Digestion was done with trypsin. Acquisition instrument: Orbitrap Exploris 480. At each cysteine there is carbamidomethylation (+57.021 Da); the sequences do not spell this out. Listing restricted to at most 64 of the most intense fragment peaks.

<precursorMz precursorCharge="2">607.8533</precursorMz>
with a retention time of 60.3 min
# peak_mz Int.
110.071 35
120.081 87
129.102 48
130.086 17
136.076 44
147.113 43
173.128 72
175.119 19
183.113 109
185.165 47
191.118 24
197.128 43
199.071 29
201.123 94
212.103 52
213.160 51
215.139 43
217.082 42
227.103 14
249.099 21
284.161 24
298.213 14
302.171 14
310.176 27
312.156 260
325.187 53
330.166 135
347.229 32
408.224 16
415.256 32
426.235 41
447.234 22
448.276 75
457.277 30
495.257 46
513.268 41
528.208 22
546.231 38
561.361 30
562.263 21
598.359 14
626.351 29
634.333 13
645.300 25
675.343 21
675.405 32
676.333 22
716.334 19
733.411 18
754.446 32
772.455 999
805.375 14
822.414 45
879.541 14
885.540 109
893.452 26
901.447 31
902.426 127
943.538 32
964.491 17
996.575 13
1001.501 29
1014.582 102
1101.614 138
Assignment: LSEIPNITSIK
ID confidence: near certain, 99%
Chemical formula: C54H95N13O18
Monoisotopic mass: 1213.6918 Da
Bond coverage: 9 of 10
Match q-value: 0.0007
Residues the ladder does not order: S9-I10
Ion assignments:
147.113 y1
347.229 y3
448.276 y4
561.361 y5
675.405 y6
772.455 y7
885.540 y8
1014.582 y9
1101.614 y10
201.123 b2
330.166 b3
129.102 y1-H2O
130.086 y1-NH3
754.446 y7-H2O
996.575 y9-H2O
183.113 b2-H2O
312.156 b3-H2O
173.128 a2
302.171 a3
197.128 internal IT-H2O
199.071 internal SE-H2O
212.103 internal PN
215.139 internal IT
217.082 internal SE
325.187 internal IPN
415.256 internal ITSI
426.235 internal PNIT
513.268 internal PNITS
626.351 internal PNITSI